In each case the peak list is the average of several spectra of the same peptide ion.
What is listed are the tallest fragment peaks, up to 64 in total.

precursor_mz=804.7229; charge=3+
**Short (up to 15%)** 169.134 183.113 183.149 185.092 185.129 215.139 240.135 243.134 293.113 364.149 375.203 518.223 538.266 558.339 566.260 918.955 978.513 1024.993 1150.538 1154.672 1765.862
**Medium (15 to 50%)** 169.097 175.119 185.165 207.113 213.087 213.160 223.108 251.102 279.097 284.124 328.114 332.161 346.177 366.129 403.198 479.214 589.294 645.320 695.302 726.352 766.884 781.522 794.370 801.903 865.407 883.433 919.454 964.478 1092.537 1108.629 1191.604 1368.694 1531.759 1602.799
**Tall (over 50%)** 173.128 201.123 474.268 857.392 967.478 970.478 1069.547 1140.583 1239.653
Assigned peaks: 169.097 is int(PA); 173.128 is a2; 175.119 is y1; 183.113 is b2-H2O; 185.092 is int(DP-CO); 185.165 is int(VI-CO); 201.123 is b2; 213.087 is int(DP); 213.160 is int(VI); 215.139 is int(LE-CO); 223.108 is int(SY-CO); 243.134 is int(LE); 251.102 is int(SY); 279.097 is int(YD); 284.124 is int(DPA); 293.113 is int(YE); 332.161 is int(PAY); 346.177 is b3-H2O; 364.149 is int(AYE); 366.129 is int(SYD); 403.198 is int(PAYA); 474.268 is y4; 479.214 is b4; 566.260 is int(PAYAY); 589.294 is y5; 695.302 is int(PAYAYE); 726.352 is y6; 801.903 is y14^2; 857.392 is y7; 883.433 is y15^2; 918.955 is y16^2; 919.454 is y16^2 isotope; 967.478 is y17^2; 970.478 is y8; 1024.993 is y18^2; 1069.547 is y9; 1140.583 is y10; 1239.653 is y11; 1368.694 is y12; 1531.759 is y13; 1602.799 is y14; 1765.862 is y15
Best hit: ISYDPAYAYEVAVIMHDGLER, 99%
Modifications: none | Formula: C109H162N26O34S | Calculated mass: 2411.1467 Da | Matched intensity: 81% | Backbone bonds with an ion: 17 of 20 | Protein's organism: Escherichia coli | Order not shown by the fragments: I1-S2, G18-E20

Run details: The specimen is from Escherichia coli. MS/MS fragmentation: HCD.